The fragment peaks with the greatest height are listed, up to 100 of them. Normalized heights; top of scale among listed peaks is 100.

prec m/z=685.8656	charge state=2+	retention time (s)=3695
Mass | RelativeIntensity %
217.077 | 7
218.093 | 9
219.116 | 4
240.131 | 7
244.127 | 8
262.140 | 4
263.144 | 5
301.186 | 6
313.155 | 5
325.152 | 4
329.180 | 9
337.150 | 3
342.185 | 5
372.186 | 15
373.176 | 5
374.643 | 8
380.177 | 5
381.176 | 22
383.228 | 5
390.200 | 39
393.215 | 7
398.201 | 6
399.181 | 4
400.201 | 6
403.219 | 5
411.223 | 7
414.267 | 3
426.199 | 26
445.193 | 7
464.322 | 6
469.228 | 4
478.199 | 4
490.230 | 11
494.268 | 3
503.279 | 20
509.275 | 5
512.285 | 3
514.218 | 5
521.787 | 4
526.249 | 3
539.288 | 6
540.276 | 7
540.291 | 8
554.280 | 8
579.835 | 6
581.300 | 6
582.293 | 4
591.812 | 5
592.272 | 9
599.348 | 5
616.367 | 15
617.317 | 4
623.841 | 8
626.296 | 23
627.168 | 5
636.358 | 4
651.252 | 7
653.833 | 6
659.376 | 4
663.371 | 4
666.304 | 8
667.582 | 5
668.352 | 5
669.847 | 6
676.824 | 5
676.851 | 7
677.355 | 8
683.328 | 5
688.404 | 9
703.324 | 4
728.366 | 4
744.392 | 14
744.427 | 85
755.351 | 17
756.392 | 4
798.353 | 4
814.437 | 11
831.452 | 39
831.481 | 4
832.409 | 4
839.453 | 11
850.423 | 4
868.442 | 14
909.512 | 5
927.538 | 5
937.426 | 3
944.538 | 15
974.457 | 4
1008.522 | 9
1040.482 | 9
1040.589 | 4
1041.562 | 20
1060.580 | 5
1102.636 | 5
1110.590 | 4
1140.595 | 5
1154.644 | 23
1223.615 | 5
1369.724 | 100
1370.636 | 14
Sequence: TDLN(-nh3)LSGALIQDK - 75%
What each peak is:
744.427 y7
831.452 y8
390.200 y3
1154.644 y11
503.279 y4
1041.562 y10
755.351 b8
944.538 y9
616.367 y5
372.186 y3-H2O
868.442 b9
814.437 y8-NH3
329.180 int. LSGA
677.355 p-NH3 2+
244.127 y2-H2O
666.304 b7-H2O
411.223 int. LN(-nh3)LS
676.851 p-H2O 2+
540.276 b5
373.176 y3-NH3
599.348 y5-NH3
262.140 y2
850.423 b9-H2O
512.285 y10-H2O 2+

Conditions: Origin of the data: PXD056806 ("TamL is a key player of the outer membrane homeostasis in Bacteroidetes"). Biological source: Flavobacterium johnsoniae. Conditions of this sample: medium: CYE medium. Digestion: trypsin. Note that the instrument was timsTOF Pro.